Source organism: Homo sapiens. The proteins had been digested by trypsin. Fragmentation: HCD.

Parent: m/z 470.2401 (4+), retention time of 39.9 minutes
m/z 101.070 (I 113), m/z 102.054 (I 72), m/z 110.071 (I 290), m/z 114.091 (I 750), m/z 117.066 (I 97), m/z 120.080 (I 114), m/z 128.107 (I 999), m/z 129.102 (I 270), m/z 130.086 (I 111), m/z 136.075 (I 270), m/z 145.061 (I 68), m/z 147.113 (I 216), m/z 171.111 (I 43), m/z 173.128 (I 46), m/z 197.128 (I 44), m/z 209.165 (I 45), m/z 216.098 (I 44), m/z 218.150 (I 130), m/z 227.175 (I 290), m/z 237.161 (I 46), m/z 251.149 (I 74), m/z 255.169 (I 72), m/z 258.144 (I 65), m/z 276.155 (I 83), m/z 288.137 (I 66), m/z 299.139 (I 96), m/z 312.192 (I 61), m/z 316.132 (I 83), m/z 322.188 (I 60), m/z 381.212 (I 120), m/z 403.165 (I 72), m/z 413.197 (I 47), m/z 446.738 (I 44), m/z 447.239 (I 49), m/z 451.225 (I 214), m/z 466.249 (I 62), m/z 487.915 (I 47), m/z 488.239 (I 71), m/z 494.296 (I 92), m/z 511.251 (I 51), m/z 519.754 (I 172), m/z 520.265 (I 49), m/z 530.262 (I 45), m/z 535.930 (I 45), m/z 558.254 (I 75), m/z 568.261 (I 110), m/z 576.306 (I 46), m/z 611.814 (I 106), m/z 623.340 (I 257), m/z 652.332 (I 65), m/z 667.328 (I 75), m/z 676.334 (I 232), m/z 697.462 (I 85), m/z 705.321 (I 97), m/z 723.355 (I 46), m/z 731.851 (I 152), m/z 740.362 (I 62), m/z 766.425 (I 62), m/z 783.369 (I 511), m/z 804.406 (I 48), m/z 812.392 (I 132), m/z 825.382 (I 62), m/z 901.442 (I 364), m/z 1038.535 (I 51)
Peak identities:
| m/z | ion |
|---|---|
| 101.070 | imm. Q |
| 102.054 | imm. E |
| 110.071 | imm. H |
| 114.091 | a1 |
| 117.066 | internal GS-CO |
| 129.102 | y1-H2O |
| 130.086 | y1-NH3 |
| 136.075 | imm. Y |
| 145.061 | internal GS |
| 147.113 | y1 |
| 171.111 | internal LG |
| 197.128 | internal PV |
| 216.098 | internal SQ |
| 227.175 | a2 |
| 237.161 | b2-H2O |
| 251.149 | internal LH |
| 255.169 | b2 |
| 258.144 | y2-H2O |
| 276.155 | y2 |
| 312.192 | b3 |
| 322.188 | internal ALH |
| 381.212 | b4-H2O |
| 451.225 | y7 2+ |
| 519.754 | y8 2+ |
| 568.261 | y4 |
| 611.814 | y10 2+ |
| 667.328 | y11-H2O 2+ |
| 676.334 | y11 2+ |
| 705.321 | y5 |
| 731.851 | y12-NH3 2+ |
| 740.362 | y12 2+ |
| 812.392 | y14 2+ |
| 901.442 | y7 |
Hits:
1) (+42.01)-VLGSQEALHPVHYEEK (near certain, 99%)
Mods: acetylation on the N-terminus; Formula: C84H128N22O27; Calculated monoisotopic mass: 1876.9319 Da; Mass error: -0.3 ppm; Intensity explained: 58%; Backbone bonds with an ion: 11 of 15; From protein: Amine oxidase [flavin-containing] A (MAOA, P21397); Residues: 380-395; Measured neutral mass: 1876.931 Da; Order not fixed by the main ion series: V1-L2, A7-L8, P10-V11, Y13-E14